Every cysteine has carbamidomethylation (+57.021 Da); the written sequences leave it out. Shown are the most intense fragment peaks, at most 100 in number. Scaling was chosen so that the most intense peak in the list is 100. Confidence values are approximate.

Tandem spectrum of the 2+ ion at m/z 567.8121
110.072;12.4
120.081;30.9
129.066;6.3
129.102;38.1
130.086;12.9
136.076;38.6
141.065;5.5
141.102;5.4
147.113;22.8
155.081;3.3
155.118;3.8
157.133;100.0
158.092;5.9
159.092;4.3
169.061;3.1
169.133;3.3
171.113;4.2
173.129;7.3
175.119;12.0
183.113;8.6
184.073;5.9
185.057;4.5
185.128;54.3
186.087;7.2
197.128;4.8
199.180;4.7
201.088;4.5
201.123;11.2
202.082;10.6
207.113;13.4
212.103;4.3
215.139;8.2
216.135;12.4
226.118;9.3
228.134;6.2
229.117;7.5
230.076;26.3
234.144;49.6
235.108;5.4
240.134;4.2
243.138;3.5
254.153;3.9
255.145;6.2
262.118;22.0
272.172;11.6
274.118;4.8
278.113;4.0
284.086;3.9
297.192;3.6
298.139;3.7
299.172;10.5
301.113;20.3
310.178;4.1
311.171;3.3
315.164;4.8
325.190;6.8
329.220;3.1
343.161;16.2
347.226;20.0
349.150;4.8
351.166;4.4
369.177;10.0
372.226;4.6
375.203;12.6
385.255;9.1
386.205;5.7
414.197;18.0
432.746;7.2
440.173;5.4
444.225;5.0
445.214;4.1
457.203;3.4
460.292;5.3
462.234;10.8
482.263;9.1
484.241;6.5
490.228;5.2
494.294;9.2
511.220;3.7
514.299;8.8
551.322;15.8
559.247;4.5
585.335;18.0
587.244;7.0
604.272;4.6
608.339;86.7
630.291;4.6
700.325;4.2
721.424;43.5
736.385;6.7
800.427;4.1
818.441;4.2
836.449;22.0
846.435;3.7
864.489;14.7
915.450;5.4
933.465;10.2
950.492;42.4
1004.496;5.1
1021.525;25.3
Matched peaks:
ion	m/z
y1+	147.113
y2+	234.144
y3+	347.226
y4+	494.294
y5+	551.322
y6+	608.339
y7+	721.424
y8+	836.449
y9+	950.492
y10+	1021.525
b2+	185.128
b3+	299.172
b4+	414.197
y1-H2O+	129.102
y1-NH3+	130.086
y2-H2O+	216.135
y3-H2O+	329.220
y8-H2O+	818.441
y9-NH3+	933.465
y10-NH3+	1004.496
a2+	157.133
a4+	386.205
internal-AN-CO	158.092
internal-LG	171.113
internal-LS-CO	173.129
internal-LS-H2O	183.113
internal-AN	186.087
internal-LS	201.123
internal-ND-CO	202.082
internal-LGG	228.134
internal-DL	229.117
internal-ND	230.076
internal-GGF	262.118
internal-AND	301.113
internal-NDL	343.161
internal-LGGF	375.203
immonium F	120.081
Peptide: LANDLGGFLSK (prob. 99%)
Elemental formula: C51H83N13O16; Mass error: +1.4 ppm; Intensity explained: 66%; Bonds covered: 10 of 10; Precursor neutral mass: 1133.610 Da

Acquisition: Digestion: trypsin. Acquired on Q Exactive with HCD.